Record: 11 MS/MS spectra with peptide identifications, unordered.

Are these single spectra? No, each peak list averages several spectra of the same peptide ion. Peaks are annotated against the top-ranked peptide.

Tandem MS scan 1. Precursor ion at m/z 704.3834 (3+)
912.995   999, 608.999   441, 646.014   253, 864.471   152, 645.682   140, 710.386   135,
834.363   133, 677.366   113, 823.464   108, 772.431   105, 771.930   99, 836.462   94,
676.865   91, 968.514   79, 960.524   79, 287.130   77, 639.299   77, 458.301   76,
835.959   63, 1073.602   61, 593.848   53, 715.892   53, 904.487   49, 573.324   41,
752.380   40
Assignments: y4 (458.301), y5 +D (573.324), y6 +H (710.386), y7 +L (823.464), y8 +H (960.524), y9 +L (1073.602), y10++ +I (593.848), y13++ +LQD (771.930), y15++ +GA (835.959), y16++ +G (864.471), y17++ +P (912.995), y17+++ (608.999), b3 +SAQ (287.130), y17-NH3++ (904.487), y18-NH3++ (968.514), y13++ 13C (772.431), y15++ 13C (836.462)
Suggested sequence: SAQPGGALQDILHLHDVLAR
Assignment confidence: near certain, 99%
Modified residues: none
Calculated mass: 2110.1283 Da

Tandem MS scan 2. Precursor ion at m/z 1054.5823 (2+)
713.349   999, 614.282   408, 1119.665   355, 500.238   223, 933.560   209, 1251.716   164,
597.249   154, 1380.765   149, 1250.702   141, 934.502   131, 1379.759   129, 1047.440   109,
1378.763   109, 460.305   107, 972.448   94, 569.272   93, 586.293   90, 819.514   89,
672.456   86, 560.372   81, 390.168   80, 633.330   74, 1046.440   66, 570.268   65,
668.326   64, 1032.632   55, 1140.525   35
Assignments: y4 (460.305), y6 +LV (672.456), y7 +F (819.514), y8 +N (933.560), y9 +V (1032.632), y10 +S (1119.665), y11 +M (1250.702), y12 +Q (1378.763), b4-NH3 (500.238), b5-NH3 (614.282), b6-NH3 (713.349), b8-NH3 (972.448), int(FQN) (390.168), y11 13C (1251.716), y12 13C (1379.759), y12 13C2 (1380.765)
Suggested sequence: QIFQNVQMSVNFLVSLLK
Assignment confidence: very likely, 90%
Modified residues: none
Calculated mass: 2107.1500 Da

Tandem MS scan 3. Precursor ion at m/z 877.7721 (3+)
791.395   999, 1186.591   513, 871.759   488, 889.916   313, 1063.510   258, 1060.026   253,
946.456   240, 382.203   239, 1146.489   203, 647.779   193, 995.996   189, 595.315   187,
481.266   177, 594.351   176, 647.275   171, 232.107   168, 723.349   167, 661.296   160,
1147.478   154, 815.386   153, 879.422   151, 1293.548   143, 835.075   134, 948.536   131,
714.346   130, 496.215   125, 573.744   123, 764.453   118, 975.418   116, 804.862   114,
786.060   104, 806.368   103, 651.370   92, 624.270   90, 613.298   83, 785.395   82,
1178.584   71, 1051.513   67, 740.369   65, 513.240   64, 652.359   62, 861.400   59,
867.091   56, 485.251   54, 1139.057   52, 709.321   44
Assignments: y5 (613.298), y6 +T (714.346), y7 +T (815.386), y8 +C[Carbamidomethyl] (975.418), y10 +GN (1146.489), y10++ (573.744), y11 +F (1293.548), y11++ (647.275), y14++ +TTI (804.862), y15++ +L (861.400), y16++ +G (889.916), y17++ +L (946.456), y18++ +V (995.996), y19++ +Q (1060.026), y22++ +PGV (1186.591), y22+++ (791.395), y23+++ +M (835.075), b5 (513.240), b7 +QV (740.369), b22++ (1178.584), y19-NH3++ (1051.513), b5-NH3 (496.215), b6-NH3 (624.270), b7-NH3 (723.349), a2 (232.107), a5 (485.251), p-H2O+++ (871.759), int(PGVQ) (382.203), int(PGVQV) (481.266), int(PGVQVL) (594.351), y11++ 13C (647.779), y10 13C (1147.478)
Suggested sequence: QMPGVQVLGLTTIFGNC[Carbamidomethyl]TTEHATR
Assignment confidence: near certain, 99%
Modified residues: carbamidomethylation on C17
Calculated mass: 2630.2945 Da

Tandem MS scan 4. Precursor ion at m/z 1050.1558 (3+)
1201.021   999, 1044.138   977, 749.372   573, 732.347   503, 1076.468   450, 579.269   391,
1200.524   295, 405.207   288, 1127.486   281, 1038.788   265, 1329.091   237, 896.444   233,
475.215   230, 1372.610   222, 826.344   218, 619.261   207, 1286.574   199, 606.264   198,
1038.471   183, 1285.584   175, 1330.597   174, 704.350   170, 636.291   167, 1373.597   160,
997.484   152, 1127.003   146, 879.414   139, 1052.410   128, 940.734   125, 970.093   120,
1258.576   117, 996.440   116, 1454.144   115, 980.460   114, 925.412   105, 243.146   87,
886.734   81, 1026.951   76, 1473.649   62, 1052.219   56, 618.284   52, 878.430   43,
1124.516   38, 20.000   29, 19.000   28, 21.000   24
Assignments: y6 (606.264), y8 +GY (826.344), y9 +V (925.412), y10 +A (996.440), y22++ (1076.468), y24++ +FT (1200.524), y26++ +GI (1285.584), y27++ +S (1329.091), y28++ +S (1372.610), y29++ +Y (1454.144), b3 +QLY (405.207), b5 +SS (579.269), b6 +G (636.291), b7 +I (749.372), b8 +F (896.444), b9 +T (997.484), b4-NH3 (475.215), b6-H2O (618.284), b6-NH3 (619.261), b7-NH3 (732.347), b8-H2O (878.430), b8-NH3 (879.414), b9-NH3 (980.460), b11-NH3 (1124.516), p-H2O+++ (1044.138)
Suggested sequence: QLYSSGIFTGSC[Carbamidomethyl]GTALDHGVTAVGYGTEN[Deamidated]GK
Assignment confidence: very likely, 90%
Modified residues: carbamidomethylation on C12 and deamidation on N29
Calculated mass: 3147.4455 Da

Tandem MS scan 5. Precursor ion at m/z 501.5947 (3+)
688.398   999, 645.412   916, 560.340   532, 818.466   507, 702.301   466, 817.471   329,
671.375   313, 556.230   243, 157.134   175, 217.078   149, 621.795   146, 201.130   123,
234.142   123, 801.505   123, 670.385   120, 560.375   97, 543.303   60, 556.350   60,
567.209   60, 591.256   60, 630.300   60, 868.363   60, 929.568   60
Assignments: y2 +SK (234.142), y5 +NVL (560.340), y6 +Q (688.398), y7 +L (801.505), y8 +Q (929.568), b2 +SE (217.078), b6 (702.301), y5-NH3 (543.303), y6-H2O (670.385), y6-NH3 (671.375), b5-H2O (556.230)
Suggested sequence: SEVEEQLQNVLSK
Assignment confidence: near certain, 99%
Modified residues: none
Calculated mass: 1501.7624 Da

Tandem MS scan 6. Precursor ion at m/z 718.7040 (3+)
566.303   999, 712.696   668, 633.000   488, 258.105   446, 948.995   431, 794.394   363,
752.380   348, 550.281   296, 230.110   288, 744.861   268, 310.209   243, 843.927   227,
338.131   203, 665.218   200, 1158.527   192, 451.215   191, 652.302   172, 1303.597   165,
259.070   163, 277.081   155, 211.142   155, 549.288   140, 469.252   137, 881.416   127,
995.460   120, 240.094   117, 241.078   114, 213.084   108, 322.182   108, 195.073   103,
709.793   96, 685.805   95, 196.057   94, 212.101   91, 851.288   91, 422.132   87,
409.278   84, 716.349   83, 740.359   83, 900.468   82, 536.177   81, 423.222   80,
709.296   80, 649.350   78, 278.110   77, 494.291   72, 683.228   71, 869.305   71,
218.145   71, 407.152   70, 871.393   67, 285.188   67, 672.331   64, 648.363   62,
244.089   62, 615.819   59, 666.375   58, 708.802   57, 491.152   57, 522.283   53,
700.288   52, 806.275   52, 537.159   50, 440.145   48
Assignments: y2 +AK (218.145), y4 +YL (494.291), y6 +MD (740.359), y7 +M (871.393), y11 (1303.597), y11++ (652.302), y12++ +K (716.349), y13++ +G (744.861), y14++ +V (794.394), y15++ +V (843.927), y16++ +L (900.468), y17++ +P (948.995), y17+++ (633.000), b2 +QE (258.105), b6 (666.375), b2-H2O (240.094), b2-NH3 (241.078), b3-NH3 (338.131), b4-NH3 (451.215), b5-NH3 (550.281), b6-H2O (648.363), b6-NH3 (649.350), a2 (230.110), p-H2O+++ (712.696), int(PL) (211.142), int(VGK) (285.188), int(PLV) (310.209), int(PLVV) (409.278)
Suggested sequence: QEPLVVGKPSTFMMDYLAK
Assignment confidence: near certain, 99%
Modified residues: none
Calculated mass: 2153.0901 Da

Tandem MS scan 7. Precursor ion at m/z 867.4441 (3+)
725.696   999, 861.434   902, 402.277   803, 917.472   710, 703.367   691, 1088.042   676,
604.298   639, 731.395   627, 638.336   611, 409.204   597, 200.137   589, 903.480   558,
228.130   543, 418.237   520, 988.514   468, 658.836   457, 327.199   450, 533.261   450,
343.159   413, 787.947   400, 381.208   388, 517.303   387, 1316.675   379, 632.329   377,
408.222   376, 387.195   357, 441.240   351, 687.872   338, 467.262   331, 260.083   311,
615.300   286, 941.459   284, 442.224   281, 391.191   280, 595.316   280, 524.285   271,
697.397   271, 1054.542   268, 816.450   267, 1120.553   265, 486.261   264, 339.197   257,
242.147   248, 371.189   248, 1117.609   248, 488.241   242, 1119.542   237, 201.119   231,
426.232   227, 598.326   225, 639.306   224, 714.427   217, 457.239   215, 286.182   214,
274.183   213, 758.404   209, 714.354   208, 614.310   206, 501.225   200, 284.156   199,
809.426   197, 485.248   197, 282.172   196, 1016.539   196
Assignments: y3 +VRK (402.277), y4 +D (517.303), y5 +D (632.329), y6 +V (731.395), y7 +W (917.472), y8 +A (988.514), y9 +M (1119.542), y20++ (1088.042), b3 +QPL (339.197), b4 +S (426.232), y2-NH3 (286.182), y5-H2O (614.310), y5-NH3 (615.300), b4-H2O (408.222), b4-NH3 (409.204), b14-H2O (1316.675), p-H2O+++ (861.434), int(SGD) (260.083), int(PAL) (282.172), int(GDLG) (343.159), y9 13C (1120.553)
Suggested sequence: QPLSPPALSGDLGTFMAWVDDVRK
Assignment confidence: very likely, 90%
Modified residues: none
Calculated mass: 2599.3105 Da

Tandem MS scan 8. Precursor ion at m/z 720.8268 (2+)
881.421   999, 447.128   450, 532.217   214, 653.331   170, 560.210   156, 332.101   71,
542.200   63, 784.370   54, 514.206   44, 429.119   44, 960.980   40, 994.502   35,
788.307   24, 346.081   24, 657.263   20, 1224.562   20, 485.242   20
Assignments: y3 +YFR (485.242), y5 +PA (653.331), y6 +M (784.370), y7 +P (881.421), y8 +I (994.502), y10 +DD (1224.562), b3 +TDD (332.101), b4 +D (447.128), b5 +I (560.210), b6 +P (657.263), b7 +M (788.307), b4-H2O (429.119), b5-H2O (542.200), a5 (532.217), int(DDD) (346.081)
Suggested sequence: TDDDIPMPAYFR
Assignment confidence: near certain, 99%
Modified residues: none
Calculated mass: 1439.6391 Da

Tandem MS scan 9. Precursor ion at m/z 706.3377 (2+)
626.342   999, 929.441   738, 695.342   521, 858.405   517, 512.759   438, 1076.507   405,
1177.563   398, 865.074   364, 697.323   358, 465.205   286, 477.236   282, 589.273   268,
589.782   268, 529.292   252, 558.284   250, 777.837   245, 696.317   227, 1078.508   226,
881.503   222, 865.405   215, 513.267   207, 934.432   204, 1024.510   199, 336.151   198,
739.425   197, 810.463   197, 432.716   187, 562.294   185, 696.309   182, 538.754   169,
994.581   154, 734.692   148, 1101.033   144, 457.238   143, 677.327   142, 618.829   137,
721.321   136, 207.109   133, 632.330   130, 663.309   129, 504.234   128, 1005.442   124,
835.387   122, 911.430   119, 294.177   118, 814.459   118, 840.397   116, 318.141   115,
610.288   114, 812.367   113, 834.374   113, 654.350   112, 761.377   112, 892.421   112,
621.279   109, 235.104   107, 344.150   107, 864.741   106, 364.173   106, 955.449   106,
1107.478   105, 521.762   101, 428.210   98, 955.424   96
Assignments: y2 +FK (294.177), y3 +Y (457.238), y4 +T (558.284), y5 +H (695.342), y6 +Y (858.405), y7 +A (929.441), y8 +F (1076.507), y8++ (538.754), y9 +T (1177.563), y9++ (589.273), b2 +SF (235.104), b3 +T (336.151), b8 (955.424), y5-H2O (677.327), y6-H2O (840.397), y7-H2O (911.430), b3-H2O (318.141), b4-H2O (465.205), a2 (207.109), p-H2O++ (697.323), y9++ 13C (589.782)
Suggested sequence: SFTFAYHTYFK
Assignment confidence: near certain, 99%
Modified residues: none
Calculated mass: 1410.6608 Da

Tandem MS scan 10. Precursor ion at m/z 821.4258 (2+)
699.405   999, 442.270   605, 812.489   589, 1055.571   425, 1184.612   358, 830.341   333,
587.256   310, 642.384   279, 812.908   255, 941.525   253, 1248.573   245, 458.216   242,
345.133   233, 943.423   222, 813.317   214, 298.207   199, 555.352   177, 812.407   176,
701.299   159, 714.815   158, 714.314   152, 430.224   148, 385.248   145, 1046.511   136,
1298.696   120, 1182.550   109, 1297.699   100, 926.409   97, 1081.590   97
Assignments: y3 +PIR (385.248), y4 +G (442.270), y5 +I (555.352), y6 +S (642.384), y7 +G (699.405), y8 +L (812.489), y9 +E (941.525), y10 +N (1055.571), y11 +E (1184.612), y12 +L (1297.699), b4 (345.133), b5 +L (458.216), b6 +E (587.256), b7 +N (701.299), b8 +E (830.341), b9 +L (943.423), b8-NH3 (813.317), b9-NH3 (926.409), b12-H2O (1182.550), a5 (430.224), p-H2O++ (812.407), p-NH3++ (812.908), y12 13C (1298.696)
Suggested sequence: SGAELENELGSIGPIR
Assignment confidence: near certain, 99%
Modified residues: none
Calculated mass: 1640.8370 Da

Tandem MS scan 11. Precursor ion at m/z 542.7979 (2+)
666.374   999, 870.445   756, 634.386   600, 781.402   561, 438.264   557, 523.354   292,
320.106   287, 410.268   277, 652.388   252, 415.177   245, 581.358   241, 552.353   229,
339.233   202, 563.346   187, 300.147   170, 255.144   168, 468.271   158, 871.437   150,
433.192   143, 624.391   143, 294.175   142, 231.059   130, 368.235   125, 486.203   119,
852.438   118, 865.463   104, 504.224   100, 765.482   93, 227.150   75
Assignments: y3 +DDA (320.106), y4 +L (433.192), y5 +A (504.224), y9 (870.445), b5 (468.271), b6 +L (581.358), b7 +A (652.388), b8 +L (765.482), y4-H2O (415.177), y5-H2O (486.203), y9-H2O (852.438), b3-H2O (294.175), b6-H2O (563.346), b7-H2O (634.386), a7 (624.391), int(DD) (231.059), int(ALD) (300.147), int(PGVLA) (438.264), y9 13C (871.437)
Suggested sequence: TLPGVLALDDA
Assignment confidence: near certain, 99%
Modified residues: none
Calculated mass: 1083.5812 Da

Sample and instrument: The sample was sourced from Zea mays. The experiment used CID for fragmentation.